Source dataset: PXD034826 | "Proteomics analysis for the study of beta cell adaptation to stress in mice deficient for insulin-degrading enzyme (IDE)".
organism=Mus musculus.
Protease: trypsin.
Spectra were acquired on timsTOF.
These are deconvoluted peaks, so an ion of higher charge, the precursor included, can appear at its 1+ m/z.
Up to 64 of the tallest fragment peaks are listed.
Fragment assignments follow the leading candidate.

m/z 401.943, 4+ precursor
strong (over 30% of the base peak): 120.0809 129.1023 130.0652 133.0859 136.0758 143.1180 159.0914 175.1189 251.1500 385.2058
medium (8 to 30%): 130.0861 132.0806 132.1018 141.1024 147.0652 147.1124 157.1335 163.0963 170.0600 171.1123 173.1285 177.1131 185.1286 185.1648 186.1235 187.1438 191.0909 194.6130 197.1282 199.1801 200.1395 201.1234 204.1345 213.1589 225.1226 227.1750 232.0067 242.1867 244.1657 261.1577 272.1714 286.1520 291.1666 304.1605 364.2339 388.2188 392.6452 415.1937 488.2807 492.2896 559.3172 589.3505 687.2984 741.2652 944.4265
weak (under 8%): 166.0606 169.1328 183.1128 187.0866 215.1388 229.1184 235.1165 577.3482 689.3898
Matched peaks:
mz,ion
175.1189,y1 +R
304.1605,y2 +E
251.1500,b2 +IH
364.2339,b3 +L
492.2896,b4 +Q
944.4265,b7 +LWD[+37.9469]
286.1520,y2-H2O
415.1937,y3-NH3
159.0914,immonium W
Proposed peptide: IHLQLWDTAGQER, carrying a calcium ion in place of two protons (+37.947 Da) at an undetermined site
Certainty: 0.90
Competing matches: nothing close
Protein's organism: Mus musculus